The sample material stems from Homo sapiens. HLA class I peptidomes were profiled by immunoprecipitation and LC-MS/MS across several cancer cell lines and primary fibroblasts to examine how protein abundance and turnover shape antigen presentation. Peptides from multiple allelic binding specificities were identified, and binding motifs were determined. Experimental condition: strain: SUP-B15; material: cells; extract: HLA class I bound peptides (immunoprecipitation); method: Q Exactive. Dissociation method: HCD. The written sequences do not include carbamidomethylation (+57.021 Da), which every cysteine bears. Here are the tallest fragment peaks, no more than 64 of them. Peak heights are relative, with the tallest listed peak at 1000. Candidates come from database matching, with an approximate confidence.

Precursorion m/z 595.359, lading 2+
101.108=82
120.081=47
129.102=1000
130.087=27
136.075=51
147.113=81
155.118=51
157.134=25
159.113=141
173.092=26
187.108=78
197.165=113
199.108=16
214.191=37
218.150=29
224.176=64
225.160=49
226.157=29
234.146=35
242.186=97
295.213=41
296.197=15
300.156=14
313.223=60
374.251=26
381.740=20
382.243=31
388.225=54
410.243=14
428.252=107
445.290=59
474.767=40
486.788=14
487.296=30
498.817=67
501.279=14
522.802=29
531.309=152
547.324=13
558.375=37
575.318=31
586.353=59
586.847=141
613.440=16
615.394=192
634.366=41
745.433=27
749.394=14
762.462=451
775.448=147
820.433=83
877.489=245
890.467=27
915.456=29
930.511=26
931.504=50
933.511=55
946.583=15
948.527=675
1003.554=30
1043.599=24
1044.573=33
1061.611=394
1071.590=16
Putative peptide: KLADFGLARAK - confident
Calculated mass: 1188.6979 Da
Annotated peaks: a1 101.108, immonium F 120.081, y1-18 129.102, y1-17 130.087, y1 147.113, a2 214.191, y2 218.150, b2-18 224.176, b2-17 225.160, b2 242.186, b3-18 295.213, b3-17 296.197, int(LAD) 300.156, b3 313.223, y3 374.251, b4-18 410.243, b4 428.252, y4 445.290, y9^2+ 474.767, b9^2+ 486.788, y10^2+ 531.309, a5 547.324, y5 558.375, b5 575.318, prec-18^2+ 586.353, prec-17^2+ 586.847, y6 615.394, y7 762.462, y8 877.489, y9-18 930.511, y9-17 931.504, y9 948.527, b10 1043.599, y10 1061.611